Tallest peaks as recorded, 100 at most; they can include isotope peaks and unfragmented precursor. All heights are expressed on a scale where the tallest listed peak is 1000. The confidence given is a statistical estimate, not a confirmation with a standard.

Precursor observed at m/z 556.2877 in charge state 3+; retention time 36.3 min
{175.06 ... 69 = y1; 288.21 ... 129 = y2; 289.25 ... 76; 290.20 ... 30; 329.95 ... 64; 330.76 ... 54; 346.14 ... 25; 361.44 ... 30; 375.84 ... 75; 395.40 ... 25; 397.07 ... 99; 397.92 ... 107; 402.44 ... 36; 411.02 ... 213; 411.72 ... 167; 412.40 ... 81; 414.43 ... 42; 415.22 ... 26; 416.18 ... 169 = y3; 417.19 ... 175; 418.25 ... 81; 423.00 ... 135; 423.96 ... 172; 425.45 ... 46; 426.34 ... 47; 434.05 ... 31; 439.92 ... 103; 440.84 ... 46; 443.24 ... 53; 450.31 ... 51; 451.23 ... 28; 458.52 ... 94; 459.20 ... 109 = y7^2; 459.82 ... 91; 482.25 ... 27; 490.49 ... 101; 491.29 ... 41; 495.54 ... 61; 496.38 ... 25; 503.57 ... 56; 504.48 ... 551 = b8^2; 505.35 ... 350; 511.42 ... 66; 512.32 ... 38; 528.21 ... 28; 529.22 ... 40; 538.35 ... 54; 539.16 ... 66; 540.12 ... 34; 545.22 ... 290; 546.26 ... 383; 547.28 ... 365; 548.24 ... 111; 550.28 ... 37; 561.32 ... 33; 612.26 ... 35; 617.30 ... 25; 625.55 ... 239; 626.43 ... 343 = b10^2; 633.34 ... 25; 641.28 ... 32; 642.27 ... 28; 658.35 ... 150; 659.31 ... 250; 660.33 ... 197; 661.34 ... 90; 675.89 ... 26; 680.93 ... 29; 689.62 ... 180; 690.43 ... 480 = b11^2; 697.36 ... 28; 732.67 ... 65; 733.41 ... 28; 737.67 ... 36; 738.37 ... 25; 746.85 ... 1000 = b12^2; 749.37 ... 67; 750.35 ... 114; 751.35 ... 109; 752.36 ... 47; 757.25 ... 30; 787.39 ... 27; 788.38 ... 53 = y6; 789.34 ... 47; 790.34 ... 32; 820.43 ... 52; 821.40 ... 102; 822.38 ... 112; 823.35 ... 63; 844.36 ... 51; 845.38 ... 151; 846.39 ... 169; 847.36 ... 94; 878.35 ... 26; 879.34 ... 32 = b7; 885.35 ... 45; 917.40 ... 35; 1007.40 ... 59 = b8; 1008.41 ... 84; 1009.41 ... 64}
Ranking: {"FDNLM[Oxidation]NQKEDKLR": "toss-up, 45%", "NTSFITSQELNWVK": "long shot, 10%"}
The evidence is split between these peptides.
Observed mass: 1665.841 Da

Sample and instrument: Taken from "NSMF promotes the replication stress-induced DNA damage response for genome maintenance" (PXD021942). The sample originates from Homo sapiens. Sample conditions: strain: HEK293T; material: cell lysate; extract: FLAG-M2 immunoprecipitation, in-gel digest. Digestion: trypsin. Run on Orbitrap Fusion Lumos, fragmented with CID. Fragment m/z values are accurate only to about 0.5.